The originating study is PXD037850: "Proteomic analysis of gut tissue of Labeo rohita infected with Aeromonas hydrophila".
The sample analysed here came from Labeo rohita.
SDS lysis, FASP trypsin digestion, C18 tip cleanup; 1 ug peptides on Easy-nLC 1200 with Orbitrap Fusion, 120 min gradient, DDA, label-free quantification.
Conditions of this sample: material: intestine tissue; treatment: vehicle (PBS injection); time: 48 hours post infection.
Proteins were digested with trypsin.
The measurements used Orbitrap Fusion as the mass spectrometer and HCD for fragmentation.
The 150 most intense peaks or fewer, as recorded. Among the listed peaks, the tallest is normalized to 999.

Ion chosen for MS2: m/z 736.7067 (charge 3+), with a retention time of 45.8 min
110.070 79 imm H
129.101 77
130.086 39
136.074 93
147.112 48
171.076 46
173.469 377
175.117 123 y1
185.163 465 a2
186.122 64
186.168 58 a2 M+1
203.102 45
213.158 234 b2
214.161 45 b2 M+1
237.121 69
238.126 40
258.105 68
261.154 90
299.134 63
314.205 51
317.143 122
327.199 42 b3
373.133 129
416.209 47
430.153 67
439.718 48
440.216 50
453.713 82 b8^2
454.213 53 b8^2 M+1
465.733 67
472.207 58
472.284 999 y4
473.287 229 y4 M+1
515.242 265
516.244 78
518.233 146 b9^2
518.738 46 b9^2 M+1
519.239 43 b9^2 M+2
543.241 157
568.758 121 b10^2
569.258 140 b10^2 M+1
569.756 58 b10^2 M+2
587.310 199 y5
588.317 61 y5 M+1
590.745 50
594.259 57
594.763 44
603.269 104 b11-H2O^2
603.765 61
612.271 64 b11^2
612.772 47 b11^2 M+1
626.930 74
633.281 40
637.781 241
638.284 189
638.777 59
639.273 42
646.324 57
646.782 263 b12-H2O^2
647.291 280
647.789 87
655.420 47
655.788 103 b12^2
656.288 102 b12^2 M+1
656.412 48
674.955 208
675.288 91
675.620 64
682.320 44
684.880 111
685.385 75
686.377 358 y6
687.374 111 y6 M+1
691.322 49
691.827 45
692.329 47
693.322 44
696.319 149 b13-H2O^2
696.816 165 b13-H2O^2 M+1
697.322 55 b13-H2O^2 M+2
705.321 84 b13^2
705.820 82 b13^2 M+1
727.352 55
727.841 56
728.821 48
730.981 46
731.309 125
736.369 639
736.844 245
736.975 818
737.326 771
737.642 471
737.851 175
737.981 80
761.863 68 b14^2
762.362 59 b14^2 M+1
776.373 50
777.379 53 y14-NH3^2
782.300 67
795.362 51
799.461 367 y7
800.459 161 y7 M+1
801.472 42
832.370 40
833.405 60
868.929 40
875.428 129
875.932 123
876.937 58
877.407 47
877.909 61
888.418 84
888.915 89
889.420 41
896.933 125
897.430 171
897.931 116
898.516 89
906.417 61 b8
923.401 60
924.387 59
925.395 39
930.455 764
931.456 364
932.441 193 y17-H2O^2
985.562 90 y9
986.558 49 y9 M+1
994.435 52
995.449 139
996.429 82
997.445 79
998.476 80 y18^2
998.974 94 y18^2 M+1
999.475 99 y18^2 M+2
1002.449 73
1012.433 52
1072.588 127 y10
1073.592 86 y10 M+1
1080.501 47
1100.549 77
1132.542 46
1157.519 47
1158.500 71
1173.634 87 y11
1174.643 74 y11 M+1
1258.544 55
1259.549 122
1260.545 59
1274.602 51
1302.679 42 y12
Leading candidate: LVNSHSMHETSSVLVDPVTR
Probability: 99%
Elemental formula: C93H154N28O32S
Precursor error: -1.0 ppm
Intensity explained: 36%
Backbone bonds with an ion: 12 of 19